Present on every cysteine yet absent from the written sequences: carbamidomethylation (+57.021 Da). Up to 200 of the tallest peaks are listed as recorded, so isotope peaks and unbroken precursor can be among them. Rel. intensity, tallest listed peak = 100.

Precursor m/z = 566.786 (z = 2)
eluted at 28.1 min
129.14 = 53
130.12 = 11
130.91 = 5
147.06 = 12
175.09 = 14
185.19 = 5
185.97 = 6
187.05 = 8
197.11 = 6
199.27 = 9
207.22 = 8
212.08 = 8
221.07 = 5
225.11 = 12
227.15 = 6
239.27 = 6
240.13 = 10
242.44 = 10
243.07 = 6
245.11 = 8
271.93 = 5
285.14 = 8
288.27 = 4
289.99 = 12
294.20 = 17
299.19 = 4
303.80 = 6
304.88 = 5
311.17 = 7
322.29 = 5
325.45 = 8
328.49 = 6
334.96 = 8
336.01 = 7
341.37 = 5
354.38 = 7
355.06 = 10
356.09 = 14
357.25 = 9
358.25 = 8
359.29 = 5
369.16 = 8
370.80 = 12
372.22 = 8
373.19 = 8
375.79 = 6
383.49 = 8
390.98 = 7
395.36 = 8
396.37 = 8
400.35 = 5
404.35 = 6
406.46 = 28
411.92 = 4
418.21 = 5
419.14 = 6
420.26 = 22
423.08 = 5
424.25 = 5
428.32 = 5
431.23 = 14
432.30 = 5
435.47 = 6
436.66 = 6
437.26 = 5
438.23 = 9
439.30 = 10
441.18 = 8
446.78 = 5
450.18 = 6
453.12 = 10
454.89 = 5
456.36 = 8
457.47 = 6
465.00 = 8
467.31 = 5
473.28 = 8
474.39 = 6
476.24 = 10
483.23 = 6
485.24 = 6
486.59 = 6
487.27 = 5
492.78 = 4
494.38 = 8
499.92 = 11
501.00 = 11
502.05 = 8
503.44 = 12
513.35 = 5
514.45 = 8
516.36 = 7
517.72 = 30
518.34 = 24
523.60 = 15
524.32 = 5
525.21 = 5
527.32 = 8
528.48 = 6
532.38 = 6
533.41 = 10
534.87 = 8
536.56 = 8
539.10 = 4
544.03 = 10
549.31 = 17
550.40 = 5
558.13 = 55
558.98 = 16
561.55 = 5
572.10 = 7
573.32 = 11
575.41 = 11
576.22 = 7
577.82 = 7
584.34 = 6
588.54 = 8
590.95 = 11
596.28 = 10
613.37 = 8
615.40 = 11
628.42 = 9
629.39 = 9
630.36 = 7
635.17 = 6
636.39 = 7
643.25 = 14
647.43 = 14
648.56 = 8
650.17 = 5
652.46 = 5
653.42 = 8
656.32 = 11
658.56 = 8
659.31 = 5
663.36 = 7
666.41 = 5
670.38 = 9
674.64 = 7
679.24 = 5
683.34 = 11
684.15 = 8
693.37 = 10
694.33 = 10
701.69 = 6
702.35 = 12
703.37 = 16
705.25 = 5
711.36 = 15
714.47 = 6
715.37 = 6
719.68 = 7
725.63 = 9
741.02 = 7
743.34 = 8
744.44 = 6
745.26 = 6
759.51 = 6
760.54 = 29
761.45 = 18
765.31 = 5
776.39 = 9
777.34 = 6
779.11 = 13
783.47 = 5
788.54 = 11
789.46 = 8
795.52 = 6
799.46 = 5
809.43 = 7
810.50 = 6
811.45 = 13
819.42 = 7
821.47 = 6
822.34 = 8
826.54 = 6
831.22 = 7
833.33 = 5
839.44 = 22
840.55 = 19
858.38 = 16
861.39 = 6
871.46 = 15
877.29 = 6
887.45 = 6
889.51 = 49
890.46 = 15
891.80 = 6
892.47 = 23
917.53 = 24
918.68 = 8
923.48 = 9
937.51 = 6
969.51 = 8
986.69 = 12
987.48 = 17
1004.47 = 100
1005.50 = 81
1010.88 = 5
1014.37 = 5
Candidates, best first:
1. KDEIESHFK (confidence 99%)
Modifications: none; Elemental formula: C50H77N13O17; Theoretical neutral mass: 1131.5560 Da; Explained intensity: 29%; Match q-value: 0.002; Observed mass: 1131.557 Da; Stretches of unproven order: none
Fragment matches:
y1 147.06
y2 294.20
y3 431.23
y4 518.34
y5 647.43
y6 760.54
y7 889.51
y8 1004.47
b5 615.40
b6 702.35
b7 839.44
y1-H2O 129.14
y7-H2O 871.46
y8-NH3 987.48
b2-NH3 227.15
b7-H2O 821.47
b8-NH3 969.51
p-H2O 2+ 558.13
y3 M+1 432.30
y5 M+1 648.56
y6 M+1 761.45
y7 M+1 890.46
y8 M+1 1005.50

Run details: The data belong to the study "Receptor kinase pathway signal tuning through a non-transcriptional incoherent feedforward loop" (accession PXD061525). Sampled organism(s): Arabidopsis thaliana. Conditions of this sample: treatment: CLE45 peptide; material: roots; dose: 20 nM; time: 3 h treatment; extract: anti-GFP immunoprecipitate, gel lane 15-250 kDa. Proteolytic enzyme: trypsin. Analysis was carried out on Orbitrap Fusion. MS2 resolution: low (0.5 m/z tolerance).